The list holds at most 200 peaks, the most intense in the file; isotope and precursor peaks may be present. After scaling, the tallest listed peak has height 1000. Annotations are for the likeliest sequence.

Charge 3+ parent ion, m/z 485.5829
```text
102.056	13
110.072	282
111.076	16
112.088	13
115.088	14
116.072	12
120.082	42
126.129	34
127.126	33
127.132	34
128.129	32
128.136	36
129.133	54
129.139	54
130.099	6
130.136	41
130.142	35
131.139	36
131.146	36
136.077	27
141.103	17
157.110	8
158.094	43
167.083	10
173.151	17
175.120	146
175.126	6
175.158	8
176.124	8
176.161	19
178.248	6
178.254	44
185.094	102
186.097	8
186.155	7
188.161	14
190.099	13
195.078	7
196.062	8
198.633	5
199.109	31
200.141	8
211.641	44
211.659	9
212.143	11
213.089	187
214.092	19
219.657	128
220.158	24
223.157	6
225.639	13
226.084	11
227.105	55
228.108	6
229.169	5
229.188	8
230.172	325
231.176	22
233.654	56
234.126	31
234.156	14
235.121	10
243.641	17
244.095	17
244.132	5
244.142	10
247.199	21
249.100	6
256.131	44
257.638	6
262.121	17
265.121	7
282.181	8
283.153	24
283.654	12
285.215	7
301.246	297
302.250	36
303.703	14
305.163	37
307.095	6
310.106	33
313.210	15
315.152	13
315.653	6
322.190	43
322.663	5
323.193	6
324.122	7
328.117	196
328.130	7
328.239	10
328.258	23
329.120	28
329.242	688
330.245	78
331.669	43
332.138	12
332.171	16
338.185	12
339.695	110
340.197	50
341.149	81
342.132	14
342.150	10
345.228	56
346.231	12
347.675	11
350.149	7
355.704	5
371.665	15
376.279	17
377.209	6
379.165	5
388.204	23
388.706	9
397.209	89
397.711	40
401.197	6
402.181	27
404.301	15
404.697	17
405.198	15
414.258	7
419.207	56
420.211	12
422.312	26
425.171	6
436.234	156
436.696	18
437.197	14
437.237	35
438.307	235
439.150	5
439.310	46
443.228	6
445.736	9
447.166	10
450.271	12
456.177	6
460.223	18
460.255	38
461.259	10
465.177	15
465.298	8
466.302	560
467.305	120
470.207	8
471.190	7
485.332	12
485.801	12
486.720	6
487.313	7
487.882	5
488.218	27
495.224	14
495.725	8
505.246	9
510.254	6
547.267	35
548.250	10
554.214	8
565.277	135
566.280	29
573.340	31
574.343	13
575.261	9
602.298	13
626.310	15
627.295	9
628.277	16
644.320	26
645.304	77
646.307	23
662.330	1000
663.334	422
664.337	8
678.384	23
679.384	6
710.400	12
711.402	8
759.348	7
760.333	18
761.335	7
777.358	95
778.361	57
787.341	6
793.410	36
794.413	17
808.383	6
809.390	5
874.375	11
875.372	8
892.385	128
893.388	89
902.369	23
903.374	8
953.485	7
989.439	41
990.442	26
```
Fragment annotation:
mz,ion
175.120,y1
322.190,y2
436.234,y3
565.277,y4
662.330,y5
331.669,y5(2+)
777.358,y6
892.385,y7
989.439,y8
495.224,y8(2+)
329.242,b1
466.302,b2
233.654,b2(2+)
282.181,b3(2+)
678.384,b4
339.695,b4(2+)
793.410,b5
397.209,b5(2+)
445.736,b6(2+)
510.254,b7(2+)
157.110,y1-H2O
158.094,y1-NH3
305.163,y2-NH3
419.207,y3-NH3
547.267,y4-H2O
548.250,y4-NH3
644.320,y5-H2O
645.304,y5-NH3
322.663,y5-H2O(2+)
759.348,y6-H2O
760.333,y6-NH3
874.375,y7-H2O
388.204,b5-H2O(2+)
301.246,a1
438.307,a2
185.094,internal PD-CO
199.109,internal PE-CO
213.089,internal PD
226.084,internal EN-H2O
227.105,internal PE
234.126,internal NF-CO
235.121,internal HP
244.095,internal EN
262.121,internal NF
324.122,internal DPE-H2O
328.117,internal PDD
341.149,internal PEN
342.132,internal DPE
350.149,internal HPD
425.171,internal PDDP
456.177,internal DPEN
465.177,internal HPDD
488.218,internal PENF
554.214,internal PDDPE
102.056,E immonium
110.072,H immonium
112.088,R-NH3 immonium
120.082,F immonium
230.172,intact tag
126.129,reporter ion
127.126,reporter ion
127.132,reporter ion
128.129,reporter ion
128.136,reporter ion
129.133,reporter ion
129.139,reporter ion
130.136,reporter ion
130.142,reporter ion
131.139,reporter ion
131.146,reporter ion
111.076,H immonium+i
176.124,y1+i
186.097,internal PD-CO+i
214.092,internal PD+i
228.108,internal PE+i
231.176,intact tag+i
234.156,b2(2+)+i
302.250,a1+i
323.193,y2+i
330.245,b1+i
332.171,y5(2+)+i
340.197,b4(2+)+i
342.150,internal PEN+i
388.706,b5-H2O(2+)+i
397.711,b5(2+)+i
420.211,y3-NH3+i
437.237,y3+i
439.310,a2+i
467.305,b2+i
495.725,y8(2+)+i
566.280,y4+i
646.307,y5-NH3+i
663.334,y5+i
664.337,y5+2i
679.384,b4+i
761.335,y6-NH3+i
778.361,y6+i
794.413,b5+i
875.372,y7-H2O+i
893.388,y7+i
990.442,y8+i
Proposed peptide: [TMT6plex]-VHPDDPENFR, 99%
Modifications: a TMT 6/10/11-plex tag on the N-terminus; Theoretical neutral mass: 1453.7153 Da; Share of listed intensity explained: 84%; Bond coverage: 9 of 9; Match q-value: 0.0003; Organism: Desulfitobacterium hafniense; Observed mass: 1453.727 Da; Residues whose order the peaks leave open: none

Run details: The sample originates from Desulfitobacterium hafniense DCB-2. The sample: strain: DCB-2; material: cells; extract: OFF-Gel peptide fraction; fraction: 02. Digestion protease: trypsin. Instrument: Orbitrap Fusion Lumos, HCD.